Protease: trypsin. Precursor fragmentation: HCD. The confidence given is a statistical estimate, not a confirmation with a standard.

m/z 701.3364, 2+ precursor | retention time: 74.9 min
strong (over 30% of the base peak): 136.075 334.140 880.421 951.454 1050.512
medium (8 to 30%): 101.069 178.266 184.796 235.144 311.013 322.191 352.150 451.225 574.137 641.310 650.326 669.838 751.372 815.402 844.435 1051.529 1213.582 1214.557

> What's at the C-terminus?
Arginine, i.e. R.

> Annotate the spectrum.
322.191 = y(2) | 650.326 = y(5) | 751.372 = y(6) | 880.421 = y(7) | 1050.512 = y(9) | 1213.582 = y(10) | 352.150 = b(3) | 451.225 = b(4) | 951.454 = b(9) | 334.140 = b(3)-H2O | 136.075 = imm Y

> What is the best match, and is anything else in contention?
STYVAETAQEFR, confident, 99%